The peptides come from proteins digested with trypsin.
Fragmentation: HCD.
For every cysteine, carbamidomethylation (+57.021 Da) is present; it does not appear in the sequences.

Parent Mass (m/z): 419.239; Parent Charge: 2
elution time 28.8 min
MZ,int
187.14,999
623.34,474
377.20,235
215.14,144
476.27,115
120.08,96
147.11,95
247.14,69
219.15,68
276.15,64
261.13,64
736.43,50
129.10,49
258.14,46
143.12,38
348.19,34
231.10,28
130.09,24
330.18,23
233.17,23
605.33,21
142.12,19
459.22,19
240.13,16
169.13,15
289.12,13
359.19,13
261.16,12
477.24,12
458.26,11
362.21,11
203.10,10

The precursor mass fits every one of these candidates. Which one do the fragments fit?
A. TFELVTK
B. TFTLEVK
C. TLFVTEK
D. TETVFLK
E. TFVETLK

Final answer: C, TLFVTEK. The number of matched b and y ions is 2 for A, 2 for B, 8 for C, 3 for D and 4 for E.

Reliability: 0.99
Interpreted peaks:
- 187.14: a2+
- 623.34: y5+
- 377.20: y3+
- 215.14: b2+
- 476.27: y4+
- 120.08: immonium F
- 147.11: y1+
- 247.14: int. FV
- 219.15: int. FV-CO
- 276.15: y2+
- 736.43: y6+
- 129.10: y1-H2O+
- 258.14: y2-H2O+
- 348.19: int. FVT
- 231.10: int. TE
- 130.09: y1-NH3+
- 330.18: int. FVT-H2O
- 233.17: int. LF-CO
- 605.33: y5-H2O+
- 359.19: y3-H2O+
- 261.16: int. LF
- 458.26: y4-H2O+
- 362.21: b3+
- 203.10: int. TE-CO